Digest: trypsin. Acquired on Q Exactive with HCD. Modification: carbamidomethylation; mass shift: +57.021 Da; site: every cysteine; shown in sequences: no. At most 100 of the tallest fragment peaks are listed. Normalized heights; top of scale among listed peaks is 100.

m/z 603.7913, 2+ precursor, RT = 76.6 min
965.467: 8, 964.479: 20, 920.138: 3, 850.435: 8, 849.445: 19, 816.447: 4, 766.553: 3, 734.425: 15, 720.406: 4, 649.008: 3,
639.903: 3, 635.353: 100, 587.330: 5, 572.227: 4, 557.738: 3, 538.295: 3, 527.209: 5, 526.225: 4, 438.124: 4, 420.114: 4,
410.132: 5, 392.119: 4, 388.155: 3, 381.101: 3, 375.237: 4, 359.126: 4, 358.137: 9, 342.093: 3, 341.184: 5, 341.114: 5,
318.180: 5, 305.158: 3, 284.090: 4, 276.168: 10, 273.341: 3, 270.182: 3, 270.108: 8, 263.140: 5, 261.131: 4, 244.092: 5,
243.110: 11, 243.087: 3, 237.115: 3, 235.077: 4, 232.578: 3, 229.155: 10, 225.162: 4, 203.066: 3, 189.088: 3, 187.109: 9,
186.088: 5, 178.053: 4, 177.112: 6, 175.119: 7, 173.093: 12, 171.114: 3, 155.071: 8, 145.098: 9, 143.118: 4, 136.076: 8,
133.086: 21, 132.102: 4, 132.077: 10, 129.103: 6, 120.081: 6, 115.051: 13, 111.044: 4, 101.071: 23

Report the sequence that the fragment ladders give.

With m/z 603.7913 and charge 2+, the precursor has a neutral mass of 1205.568 Da.

y series read C-terminus first; origin at water plus a proton (19.018):
y1 175.119: +156.101 = R
y2 276.168: +101.049 = T
y3 375.237: +99.069 = V
y4 538.295: +163.058 = Y
y5 635.353: +97.058 = P
y6 734.425: +99.072 = V
y7 849.445: +115.020 = D
y8 964.479: +115.034 = D
Gap between the last y ion and the whole peptide (MH+): 242.10 = a gap (could be N + Q, in either order)

b series from the N-terminal end, starting value H+ (1.007):
b(n) 115.051: +114.044 = tentatively N, or G + G
b(n) 243.110: +128.059 = Q
b(n) 358.137: +115.027 = D
b(n) 572.227: +214.090 = a gap (could be D + V, in either order)

Partial sequence: {114.044}QDDVPYVTR.

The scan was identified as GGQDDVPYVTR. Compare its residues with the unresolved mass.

114.044 Da is GG, whose residues add up to 114.043.
Whole peptide: calculated 1205.568 Da, measured 1205.568.

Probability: 0.99
Peak assignments: 175.119 = y1+; 276.168 = y2+; 375.237 = y3+; 538.295 = y4+; 635.353 = y5+; 318.180 = y5++; 734.425 = y6+; 849.445 = y7+; 964.479 = y8+; 115.051 = b2+; 243.110 = b3+; 358.137 = b4+; 572.227 = b6+; 341.114 = b4-NH3+; 186.088 = int GQ; 244.092 = int QD; 263.140 = int YV; 101.071 = imm Q; 136.076 = imm Y